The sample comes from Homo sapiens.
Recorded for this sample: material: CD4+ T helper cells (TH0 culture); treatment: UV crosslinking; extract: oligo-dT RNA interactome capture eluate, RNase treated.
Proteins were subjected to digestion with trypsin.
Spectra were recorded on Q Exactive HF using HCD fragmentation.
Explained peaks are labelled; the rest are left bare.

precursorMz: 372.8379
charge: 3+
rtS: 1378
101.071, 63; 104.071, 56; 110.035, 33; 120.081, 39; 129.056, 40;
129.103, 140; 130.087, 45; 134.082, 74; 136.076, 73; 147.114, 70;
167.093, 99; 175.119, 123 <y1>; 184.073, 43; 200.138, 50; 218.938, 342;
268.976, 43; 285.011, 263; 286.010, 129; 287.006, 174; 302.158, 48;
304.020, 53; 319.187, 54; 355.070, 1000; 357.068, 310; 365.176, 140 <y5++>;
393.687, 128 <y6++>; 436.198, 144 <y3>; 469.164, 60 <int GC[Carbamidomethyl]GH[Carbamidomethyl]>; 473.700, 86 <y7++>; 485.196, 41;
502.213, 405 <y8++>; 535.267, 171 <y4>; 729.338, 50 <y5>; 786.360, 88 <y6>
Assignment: LGC[Carbamidomethyl]GH[Carbamidomethyl]VC[Carbamidomethyl]TR
Match probability: 90%
Modified residues: carbamidomethylation on C3, carbamidomethylation on H5 and carbamidomethylation on C7
Chemical formula: C43H73N17O14S2
Theoretical neutral mass: 1115.4964 Da
Precursor error: -4.1 ppm
Share of listed intensity explained: 30%
Organism: Homo sapiens
Residues the ladder does not order: C7-T8